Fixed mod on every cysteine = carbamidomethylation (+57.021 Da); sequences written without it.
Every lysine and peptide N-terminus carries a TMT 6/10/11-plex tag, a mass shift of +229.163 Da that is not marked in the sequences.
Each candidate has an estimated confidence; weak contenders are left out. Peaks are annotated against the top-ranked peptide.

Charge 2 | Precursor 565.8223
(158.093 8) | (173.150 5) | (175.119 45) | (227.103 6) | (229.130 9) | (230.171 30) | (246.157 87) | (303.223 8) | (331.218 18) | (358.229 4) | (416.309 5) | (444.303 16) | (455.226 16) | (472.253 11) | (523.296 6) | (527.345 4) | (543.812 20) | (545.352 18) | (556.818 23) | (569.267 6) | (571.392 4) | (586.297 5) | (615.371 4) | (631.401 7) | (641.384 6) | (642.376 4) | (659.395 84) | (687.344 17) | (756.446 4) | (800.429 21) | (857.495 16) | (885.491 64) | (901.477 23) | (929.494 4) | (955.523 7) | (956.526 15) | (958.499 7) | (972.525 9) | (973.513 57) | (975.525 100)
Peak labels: y(1)+ +R = 175.119, y(2)+ +A = 246.157, y(4)+ +PE = 472.253, y(5)+ +N = 586.297, y(6)+ +T = 687.344, y(7)+ +I = 800.429, b(1)+ +T = 331.218, b(2)+ +I = 444.303, b(3)+ +T = 545.352, b(4)+ +N = 659.395, b(5)+ +P = 756.446, b(6)+ +E = 885.491, b(7)+ +A = 956.526, y(1)-NH3+ = 158.093, y(2)-NH3+ = 229.130, y(4)-NH3+ = 455.226, y(5)-NH3+ = 569.267, b(3)-H2O+ = 527.345, b(4)-H2O+ = 641.384, a(1)+ = 303.223, a(2)+ = 416.309, a(4)+ = 631.401, a(6)+ = 857.495, prec-H2O++ = 556.818, internal-PE = 227.103, intact tag = 230.171
Proposed peptides:
* TITNPEAR [99%]
Modified residues: only the fixed ones; Calculated monoisotopic mass: 1129.6294 Da; Mass error: +0.5 ppm; Taxon: Chlamydomonas reinhardtii; Neutral mass: 1129.630 Da

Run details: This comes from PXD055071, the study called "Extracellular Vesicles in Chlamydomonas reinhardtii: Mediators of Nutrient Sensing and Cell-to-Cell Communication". The sample was obtained from Chlamydomonas reinhardtii. Sample conditions: material: extracellular vesicles from culture medium. Digested with trypsin. Peptides were fragmented with HCD and the spectra were recorded on Orbitrap Fusion.